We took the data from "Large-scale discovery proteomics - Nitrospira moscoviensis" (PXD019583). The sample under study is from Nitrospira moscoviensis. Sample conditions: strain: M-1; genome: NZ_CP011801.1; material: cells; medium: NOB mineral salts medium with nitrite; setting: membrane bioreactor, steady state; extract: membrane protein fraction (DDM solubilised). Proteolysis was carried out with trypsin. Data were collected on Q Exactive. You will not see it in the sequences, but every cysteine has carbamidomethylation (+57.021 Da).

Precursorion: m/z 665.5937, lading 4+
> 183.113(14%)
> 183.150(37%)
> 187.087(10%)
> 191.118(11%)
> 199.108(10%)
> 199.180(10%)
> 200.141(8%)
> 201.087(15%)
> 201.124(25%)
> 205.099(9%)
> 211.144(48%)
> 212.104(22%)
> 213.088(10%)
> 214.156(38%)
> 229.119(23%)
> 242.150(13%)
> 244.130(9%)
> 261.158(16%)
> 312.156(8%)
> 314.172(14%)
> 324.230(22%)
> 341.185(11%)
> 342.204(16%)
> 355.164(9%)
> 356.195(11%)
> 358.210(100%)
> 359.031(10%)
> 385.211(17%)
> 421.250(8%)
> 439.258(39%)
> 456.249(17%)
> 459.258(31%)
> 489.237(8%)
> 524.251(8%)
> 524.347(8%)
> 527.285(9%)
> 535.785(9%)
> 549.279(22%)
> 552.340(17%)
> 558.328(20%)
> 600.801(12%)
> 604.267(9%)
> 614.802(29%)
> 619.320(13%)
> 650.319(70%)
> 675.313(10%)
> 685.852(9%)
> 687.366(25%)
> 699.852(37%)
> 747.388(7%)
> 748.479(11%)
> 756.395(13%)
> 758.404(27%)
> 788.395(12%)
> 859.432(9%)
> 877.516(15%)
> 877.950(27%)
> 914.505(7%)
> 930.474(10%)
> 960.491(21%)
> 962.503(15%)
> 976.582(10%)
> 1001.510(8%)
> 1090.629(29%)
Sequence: YRIADQVNHMAVLWGFAEVTPNK
Assignment confidence: 0.99
Mods: none; Chemical formula: C121H183N33O33S; Share of listed intensity explained: 52%; Cleavages seen: 16 of 22; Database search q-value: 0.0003; Source protein: ATP synthase epsilon chain (atpC, A0A0K2G708); Residues: 53-75; Organism: Nitrospira moscoviensis; Residues the ladder does not order: Y1-D5, V7-N8, N22-K23
Assignments:
| m/z | ion |
|---|---|
| 358.21 | y3 |
| 650.32 | b11(2+) |
| 699.85 | b12(2+) |
| 459.26 | y4 |
| 614.80 | b10(2+) |
| 877.95 | b15(2+) |
| 758.40 | y7 |
| 687.37 | y6 |
| 201.12 | internal VT |
| 229.12 | internal EV |
| 212.10 | internal PN |
| 549.28 | b9(2+) |
| 960.49 | b8 |
| 558.33 | y5 |
| 261.16 | y2 |
| 201.09 | internal AE |
| 962.50 | y9 |
| 183.11 | internal VT-H2O |
| 756.40 | b13(2+) |
| 619.32 | b5 |
| 341.19 | y3-NH3 |
| 199.11 | internal TP |
| 244.13 | y2-NH3 |
| 205.10 | internal GF |
| 747.39 | b6 |